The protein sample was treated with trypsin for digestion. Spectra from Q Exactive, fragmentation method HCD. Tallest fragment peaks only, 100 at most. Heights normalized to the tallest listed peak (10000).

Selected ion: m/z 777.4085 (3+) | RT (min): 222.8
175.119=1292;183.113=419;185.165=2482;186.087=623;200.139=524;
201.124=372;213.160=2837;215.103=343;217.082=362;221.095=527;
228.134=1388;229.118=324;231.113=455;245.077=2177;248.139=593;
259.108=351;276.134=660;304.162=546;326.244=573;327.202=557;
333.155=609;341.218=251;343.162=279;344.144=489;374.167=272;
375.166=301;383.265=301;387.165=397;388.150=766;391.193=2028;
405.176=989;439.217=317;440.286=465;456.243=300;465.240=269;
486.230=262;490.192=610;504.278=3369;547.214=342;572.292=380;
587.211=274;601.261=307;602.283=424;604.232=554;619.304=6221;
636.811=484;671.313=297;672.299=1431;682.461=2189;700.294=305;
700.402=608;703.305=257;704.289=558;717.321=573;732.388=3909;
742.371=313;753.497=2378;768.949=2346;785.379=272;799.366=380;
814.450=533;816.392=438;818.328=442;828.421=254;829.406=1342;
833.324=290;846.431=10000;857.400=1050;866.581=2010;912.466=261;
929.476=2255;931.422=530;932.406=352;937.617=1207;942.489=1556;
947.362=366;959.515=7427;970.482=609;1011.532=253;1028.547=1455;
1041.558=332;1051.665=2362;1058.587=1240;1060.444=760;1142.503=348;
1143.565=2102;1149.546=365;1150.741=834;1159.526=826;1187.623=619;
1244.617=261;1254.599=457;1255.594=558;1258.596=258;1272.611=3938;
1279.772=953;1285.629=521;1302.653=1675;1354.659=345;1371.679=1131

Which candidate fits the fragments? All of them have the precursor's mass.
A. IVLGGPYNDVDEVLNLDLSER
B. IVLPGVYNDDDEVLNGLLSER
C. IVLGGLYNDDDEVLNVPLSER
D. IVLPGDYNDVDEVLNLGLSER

Which one? A, IVLGGPYNDVDEVLNLDLSER. Matched ions (b and y): 22 for A, 6 for B, 10 for C and 6 for D.

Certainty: strong, 90%
Labelled peaks: 175.12 y1 | 183.11 internal LS-H2O | 185.17 a2 | 200.14 internal LN-CO | 201.12 internal LS | 213.16 b2 | 215.10 internal DV | 217.08 internal SE | 228.13 internal LN | 229.12 internal EV | 245.08 internal DE | 304.16 y2 | 326.24 b3 | 327.20 internal VLN | 341.22 internal LNL | 343.16 internal NLD | 344.14 internal VDE | 374.17 y3-NH3 | 375.17 internal PYN | 383.27 b4 | 391.19 y3 | 440.29 b5 | 456.24 internal EVLN | 490.19 internal PYND | 504.28 y4 | 602.28 y5-NH3 | 619.30 y5 | 700.40 b7 | 704.29 internal PYNDVD | 732.39 y6 | 814.45 b8 | 828.42 y7-H2O | 829.41 y7-NH3 | 846.43 y7 | 929.48 b9 | 942.49 y8-NH3 | 959.52 y8 | 1028.55 b10 | 1041.56 y9-NH3 | 1058.59 y9 | 1143.57 b11 | 1187.62 y10 | 1244.62 a12 | 1254.60 b12-H2O | 1255.59 b12-NH3 | 1272.61 b12 | 1285.63 y11-NH3 | 1302.65 y11 | 1354.66 b13-NH3 | 1371.68 b13